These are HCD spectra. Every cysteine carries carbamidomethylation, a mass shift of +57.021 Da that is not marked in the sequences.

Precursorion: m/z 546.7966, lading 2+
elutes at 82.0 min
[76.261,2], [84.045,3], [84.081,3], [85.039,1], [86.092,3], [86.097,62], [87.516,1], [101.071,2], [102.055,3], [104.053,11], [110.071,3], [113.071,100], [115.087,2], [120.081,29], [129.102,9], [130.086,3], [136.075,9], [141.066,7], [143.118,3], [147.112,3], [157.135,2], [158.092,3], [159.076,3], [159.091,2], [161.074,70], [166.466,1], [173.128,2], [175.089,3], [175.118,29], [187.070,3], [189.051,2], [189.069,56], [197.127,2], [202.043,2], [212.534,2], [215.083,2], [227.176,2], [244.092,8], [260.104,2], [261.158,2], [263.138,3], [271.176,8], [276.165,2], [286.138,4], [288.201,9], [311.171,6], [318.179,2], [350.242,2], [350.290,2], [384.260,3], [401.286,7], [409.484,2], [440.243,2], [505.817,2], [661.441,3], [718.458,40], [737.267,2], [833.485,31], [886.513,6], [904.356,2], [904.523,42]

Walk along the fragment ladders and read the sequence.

The neutral mass is 1091.579 Da for the 2+ precursor at m/z 546.7966.

y ladder (C-terminus first), start = water + proton (19.018):
y1 175.118: +156.100 = R
y2 288.201: +113.083 = L/I
y3 401.286: +113.085 = L/I
y5 661.441: +260.155 = perhaps F + L/I (order unknown)
y6 718.458: +57.017 = G
y7 833.485: +115.027 = D
y8 904.523: +71.038 = A
The last y ion falls 188.06 short of MH+, which corresponds to perhaps G + M, or S + T (order unknown)

b ladder (N-terminus first), start = proton (1.007):
b2 189.069: +188.062 = perhaps G + M, or S + T (order unknown)
b3 260.104: +71.035 = A

Sequence with mass gaps: (188.062 Da)ADG(260.155 Da)LLR. I and L are not distinguished.

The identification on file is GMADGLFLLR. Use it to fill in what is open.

GM accounts for the 188.062 gap (calc. 188.062).
LF accounts for the 260.155 gap (calc. 260.152).
Its calculated mass is 1091.580 Da, and the precursor gives 1091.579.

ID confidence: 99%
Fragment ions: 86.097 imm. L/I, 104.053 imm. M, 120.081 imm. F, 158.092 y1-NH3, 159.076 internal AD-CO, 161.074 a2, 175.118 y1, 187.070 internal AD, 189.069 b2, 227.176 internal LL, 244.092 internal ADG, 260.104 b3, 261.158 internal LF, 271.176 y2-NH3, 286.138 internal DGL, 288.201 y2, 318.179 internal GLF, 384.260 y3-NH3, 401.286 y3, 661.441 y5, 718.458 y6, 833.485 y7, 886.513 y8-H2O, 904.523 y8